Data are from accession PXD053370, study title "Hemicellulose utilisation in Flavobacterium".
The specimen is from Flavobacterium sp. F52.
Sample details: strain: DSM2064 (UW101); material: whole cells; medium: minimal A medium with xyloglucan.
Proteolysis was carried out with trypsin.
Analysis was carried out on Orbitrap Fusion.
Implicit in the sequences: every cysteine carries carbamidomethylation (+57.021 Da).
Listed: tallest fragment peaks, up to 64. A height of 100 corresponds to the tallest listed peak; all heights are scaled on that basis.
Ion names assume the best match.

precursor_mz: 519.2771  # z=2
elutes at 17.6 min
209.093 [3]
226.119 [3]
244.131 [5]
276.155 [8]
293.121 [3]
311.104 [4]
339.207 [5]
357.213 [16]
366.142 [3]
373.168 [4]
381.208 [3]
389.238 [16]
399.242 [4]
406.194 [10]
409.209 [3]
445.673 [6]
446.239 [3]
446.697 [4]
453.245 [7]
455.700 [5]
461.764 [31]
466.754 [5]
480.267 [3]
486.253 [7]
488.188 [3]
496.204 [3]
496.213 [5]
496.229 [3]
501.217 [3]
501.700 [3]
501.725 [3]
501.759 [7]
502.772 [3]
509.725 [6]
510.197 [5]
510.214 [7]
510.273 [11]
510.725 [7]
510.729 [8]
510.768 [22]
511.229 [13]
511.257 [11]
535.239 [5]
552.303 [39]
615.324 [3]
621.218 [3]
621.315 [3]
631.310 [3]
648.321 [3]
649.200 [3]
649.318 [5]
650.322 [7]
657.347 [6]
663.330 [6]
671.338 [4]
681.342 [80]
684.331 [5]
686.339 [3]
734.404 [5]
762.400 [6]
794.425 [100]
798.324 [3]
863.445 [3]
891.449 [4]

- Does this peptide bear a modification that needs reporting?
  No, there is none to report.

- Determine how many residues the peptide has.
  Number of residues: 8.

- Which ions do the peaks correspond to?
  b2-H2O = 226.119, b2 = 244.131, y2 = 276.155, b3-H2O = 339.207, b3 = 357.213, y3 = 389.238, internal IEY = 406.194, y7-NH3^2+ = 453.245, y7^2+ = 461.764, b4 = 486.253, prec-H2O^2+ = 510.273, prec-NH3^2+ = 510.768, internal EYLE = 535.239, y4 = 552.303, b5-H2O = 631.310, b5 = 649.318, y5-H2O = 663.330, y5 = 681.342, a6 = 734.404, b6 = 762.400, y6 = 794.425, a7 = 863.445, b7 = 891.449

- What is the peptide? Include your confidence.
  {"DKIEYLEK": "firm"}

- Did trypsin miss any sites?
  No cut occurred after K2, so the count is 1.